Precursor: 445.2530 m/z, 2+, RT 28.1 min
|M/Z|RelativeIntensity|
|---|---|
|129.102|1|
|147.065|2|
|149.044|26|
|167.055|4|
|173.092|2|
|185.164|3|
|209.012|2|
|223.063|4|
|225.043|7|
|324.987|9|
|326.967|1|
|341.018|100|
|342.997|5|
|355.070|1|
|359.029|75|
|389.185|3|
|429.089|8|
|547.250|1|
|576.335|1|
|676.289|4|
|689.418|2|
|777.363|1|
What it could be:
1. AEIDSVKK, fairly confident, 90%
Mods: none | Chemical formula: C38H68N10O14 | Monoisotopic mass: 888.4916 Da | Precursor error: -0.2 ppm | Matched intensity: 3% | Residues whose order the peaks leave open: A1-E2, D4-K8
Matched peaks:
129.102: y1-H2O
173.092: a2
576.335: y5
689.418: y6

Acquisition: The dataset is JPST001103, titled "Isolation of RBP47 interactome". This sample is of Arabidopsis thaliana origin. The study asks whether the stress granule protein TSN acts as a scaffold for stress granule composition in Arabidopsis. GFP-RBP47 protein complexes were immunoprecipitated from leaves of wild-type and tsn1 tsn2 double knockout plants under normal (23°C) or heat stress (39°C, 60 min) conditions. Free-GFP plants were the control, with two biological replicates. Sample details: material: leaf; extract: anti-GFP immunoprecipitate, on-bead tryptic digest. The protease here was trypsin. Acquired on LTQ Orbitrap.